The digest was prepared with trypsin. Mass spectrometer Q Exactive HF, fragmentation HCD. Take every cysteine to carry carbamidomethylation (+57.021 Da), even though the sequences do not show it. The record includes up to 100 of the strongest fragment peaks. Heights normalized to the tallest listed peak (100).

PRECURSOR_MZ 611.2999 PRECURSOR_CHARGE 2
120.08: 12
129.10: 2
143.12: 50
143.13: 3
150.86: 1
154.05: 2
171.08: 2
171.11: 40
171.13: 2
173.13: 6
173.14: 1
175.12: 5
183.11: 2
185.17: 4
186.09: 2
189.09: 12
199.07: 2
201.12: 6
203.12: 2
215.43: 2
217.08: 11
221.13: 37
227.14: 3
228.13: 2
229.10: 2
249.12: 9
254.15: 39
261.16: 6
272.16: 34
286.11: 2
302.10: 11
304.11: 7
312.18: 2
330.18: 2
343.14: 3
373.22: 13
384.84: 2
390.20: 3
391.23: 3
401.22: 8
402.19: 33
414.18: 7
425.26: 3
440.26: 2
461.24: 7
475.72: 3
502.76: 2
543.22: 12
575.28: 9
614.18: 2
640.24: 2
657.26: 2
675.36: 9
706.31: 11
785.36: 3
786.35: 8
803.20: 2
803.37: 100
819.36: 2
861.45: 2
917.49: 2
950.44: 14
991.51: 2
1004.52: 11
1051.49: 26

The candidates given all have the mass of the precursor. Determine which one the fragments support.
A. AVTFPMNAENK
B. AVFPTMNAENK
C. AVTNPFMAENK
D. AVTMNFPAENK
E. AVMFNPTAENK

A (AVTFPMNAENK).

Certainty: very strong, 99%
Peak identities:
- F immonium, 120.08
- y1-H2O, 129.10
- a2, 143.12
- b2, 171.11
- int VT-CO, 173.13
- int VT-H2O, 183.11
- int NA, 186.09
- int VT, 201.12
- int TF-CO, 221.13
- int PM, 229.10
- int TF, 249.12
- b3-H2O, 254.15
- y2, 261.16
- b3, 272.16
- int PMN, 343.14
- y3, 390.20
- b4-H2O, 401.22
- y7++, 402.19
- int PMNA, 414.18
- y4, 461.24
- y8++, 475.72
- int PMNAE, 543.22
- y5, 575.28
- int PMNAEN, 657.26
- y7-H2O, 785.36
- y7-NH3, 786.35
- y7, 803.37
- y8, 950.44
- y9, 1051.49
Probable co-eluting peptide: SESLESYIHR/2 at m/z 610.80, with y1 175.12, b2 217.08, b3 304.11, y2 312.18, y3 425.26, y5 675.36, y7 917.49, y8 1004.52